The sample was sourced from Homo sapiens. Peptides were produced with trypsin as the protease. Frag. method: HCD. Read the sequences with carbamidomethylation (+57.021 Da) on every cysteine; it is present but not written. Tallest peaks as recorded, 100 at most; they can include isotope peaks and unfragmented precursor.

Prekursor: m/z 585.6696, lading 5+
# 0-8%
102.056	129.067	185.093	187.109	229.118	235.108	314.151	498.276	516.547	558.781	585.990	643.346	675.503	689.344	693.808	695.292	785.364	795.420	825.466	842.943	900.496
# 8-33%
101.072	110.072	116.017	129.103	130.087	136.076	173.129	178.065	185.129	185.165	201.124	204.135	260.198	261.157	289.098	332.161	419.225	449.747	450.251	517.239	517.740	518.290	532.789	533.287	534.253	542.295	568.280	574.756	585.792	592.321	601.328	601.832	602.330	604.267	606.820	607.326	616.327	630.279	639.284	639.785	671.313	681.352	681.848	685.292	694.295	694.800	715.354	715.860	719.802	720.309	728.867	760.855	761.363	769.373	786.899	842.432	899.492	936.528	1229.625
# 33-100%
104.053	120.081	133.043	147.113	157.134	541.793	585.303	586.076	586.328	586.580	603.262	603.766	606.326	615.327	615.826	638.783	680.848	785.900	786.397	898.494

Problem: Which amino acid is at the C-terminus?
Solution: Lysine (K).

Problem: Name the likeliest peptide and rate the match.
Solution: GSTFHRVIPSFMCQAGDFTNHN(deam)GTGGK
Reliability: 99%
Also possible: -

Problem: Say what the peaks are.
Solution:
| m/z | ion |
|---|---|
| 101.072 | Imm-Q |
| 104.053 | Imm-M |
| 110.072 | Imm-H |
| 120.081 | Imm-F |
| 129.067 | internal AG |
| 129.103 | y1-H2O |
| 130.087 | y1-NH3 |
| 133.043 | Imm-C(cam) |
| 147.113 | y1 |
| 185.093 | internal PS |
| 187.109 | y2-NH3 |
| 204.135 | y2 |
| 235.108 | internal SF |
| 261.157 | y3 |
| 289.098 | internal CQ |
| 314.151 | internal PSF-H2O |
| 332.161 | internal PSF |
| 419.225 | y5 |
| 449.747 | b8²⁺ |
| 450.251 | b8²⁺ isotope |
| 498.276 | b9²⁺ |
| 517.239 | y10²⁺ |
| 517.740 | y10²⁺ isotope |
| 532.789 | b10-H2O²⁺ |
| 533.287 | b10-H2O²⁺ isotope |
| 534.253 | y6 |
| 541.793 | b10²⁺ |
| 542.295 | b10²⁺ isotope |
| 574.756 | y11²⁺ |
| 603.262 | y12²⁺ |
| 603.766 | y12²⁺ isotope |
| 604.267 | y12²⁺ 2nd isotope |
| 606.326 | b11-H2O²⁺ |
| 606.820 | b11-NH3²⁺ |
| 607.326 | b11-NH3²⁺ isotope |
| 615.327 | b11²⁺ |
| 615.826 | b11²⁺ isotope |
| 616.327 | b11²⁺ 2nd isotope |
| 638.783 | y13²⁺ |
| 639.284 | y13²⁺ isotope |
| 639.785 | y13²⁺ 2nd isotope |
| 671.313 | y7 |
| 680.848 | b12²⁺ |
| 681.352 | b12²⁺ isotope |
| 681.848 | b12²⁺ 2nd isotope |
| 693.808 | y14-H2O²⁺ |
| 694.295 | y14-NH3²⁺ |
| 694.800 | y14-NH3²⁺ isotope |
| 760.855 | b13²⁺ |
| 761.363 | b13²⁺ isotope |
| 785.364 | y8 |
| 898.494 | b8 |
| 899.492 | b8 isotope |
| 900.496 | b8 2nd isotope |

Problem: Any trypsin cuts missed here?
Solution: The number of missed sites is 1: after R6.

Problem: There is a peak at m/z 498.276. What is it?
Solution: You are looking at b9²⁺ at m/z 498.276, which corresponds to the first 9 residues (GSTFHRVIP), charge 2+.

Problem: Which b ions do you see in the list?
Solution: b8, b9, b10, b11, b12 and b13.